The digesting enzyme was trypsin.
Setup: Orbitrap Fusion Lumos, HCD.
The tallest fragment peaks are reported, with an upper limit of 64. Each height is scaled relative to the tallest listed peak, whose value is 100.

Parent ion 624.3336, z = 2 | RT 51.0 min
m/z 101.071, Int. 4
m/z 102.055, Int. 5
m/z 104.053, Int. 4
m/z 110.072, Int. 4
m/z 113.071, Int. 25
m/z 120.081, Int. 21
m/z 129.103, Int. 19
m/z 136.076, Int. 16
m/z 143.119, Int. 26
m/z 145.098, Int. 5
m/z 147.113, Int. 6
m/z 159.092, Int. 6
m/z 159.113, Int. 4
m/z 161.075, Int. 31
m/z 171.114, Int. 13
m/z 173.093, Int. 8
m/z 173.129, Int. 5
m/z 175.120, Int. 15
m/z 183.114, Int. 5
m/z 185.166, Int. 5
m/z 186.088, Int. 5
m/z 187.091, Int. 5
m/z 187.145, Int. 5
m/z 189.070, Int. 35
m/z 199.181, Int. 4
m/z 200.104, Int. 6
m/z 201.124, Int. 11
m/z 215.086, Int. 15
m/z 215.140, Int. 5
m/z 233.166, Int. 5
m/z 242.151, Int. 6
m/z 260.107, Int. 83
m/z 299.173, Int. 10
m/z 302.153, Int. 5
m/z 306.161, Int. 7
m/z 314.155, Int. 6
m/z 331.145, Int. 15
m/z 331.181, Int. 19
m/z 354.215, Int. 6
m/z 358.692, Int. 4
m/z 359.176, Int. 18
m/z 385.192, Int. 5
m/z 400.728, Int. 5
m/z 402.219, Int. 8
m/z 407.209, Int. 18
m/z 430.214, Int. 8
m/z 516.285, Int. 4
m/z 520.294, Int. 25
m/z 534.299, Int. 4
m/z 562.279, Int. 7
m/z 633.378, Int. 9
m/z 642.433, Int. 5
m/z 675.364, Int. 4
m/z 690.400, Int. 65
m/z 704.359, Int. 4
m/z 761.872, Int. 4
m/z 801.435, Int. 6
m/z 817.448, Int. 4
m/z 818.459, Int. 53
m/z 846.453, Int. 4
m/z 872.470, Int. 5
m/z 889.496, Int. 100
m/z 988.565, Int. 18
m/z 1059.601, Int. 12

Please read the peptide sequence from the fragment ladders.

With m/z 624.3336 and charge 2+, the precursor has a neutral mass of 1246.653 Da.

With water plus a proton (19.018) as the starting point, the y ladder from the C-terminus reads:
y1 175.120: +156.102 = R
y2 306.161: +131.041 = M
y3 407.209: +101.048 = T
y4 520.294: +113.085 = L/I
y5 633.378: +113.084 = L/I
y6 690.400: +57.022 = G
y7 818.459: +128.059 = Q
y8 889.496: +71.037 = A
y9 988.565: +99.069 = V
y10 1059.601: +71.036 = A
Going from the last y ion to the whole peptide (MH+): 188.06 = a gap (could be G + M, in either order)

Reading from the N-terminal end, the b series starts at a proton (1.007):
b2 189.070: +188.063 = a gap (could be G + M, or S + T, in either order)
b3 260.107: +71.037 = A
b4 359.176: +99.069 = V
b5 430.214: +71.038 = A

These singly charged ions give only part of the sequence: (188.063 Da)AVAQGLLTMR. I and L are not distinguished.

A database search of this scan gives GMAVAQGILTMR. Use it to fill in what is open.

188.063: GM, 188.062 by calculation
Calculated mass 1246.653 Da; observed 1246.653 Da.

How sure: confident, 99%
Ion assignments: 175.120 y_1 | 306.161 y_2 | 407.209 y_3 | 520.294 y_4 | 633.378 y_5 | 690.400 y_6 | 818.459 y_7 | 889.496 y_8 | 988.565 y_9 | 1059.601 y_10 | 189.070 b_2 | 260.107 b_3 | 359.176 b_4 | 430.214 b_5 | 801.435 y_7-NH3 | 400.728 y_7-H2O 2+ | 872.470 y_8-NH3 | 161.075 a_2 | 331.181 a_4 | 402.219 a_5 | 143.119 internal AV-CO | 171.114 internal AV | 186.088 internal QG | 187.145 internal LT-CO | 200.104 internal AQ | 215.140 internal LT | 242.151 internal AVA | 299.173 internal VAQ | 302.153 internal MAV | 101.071 Q immonium | 104.053 M immonium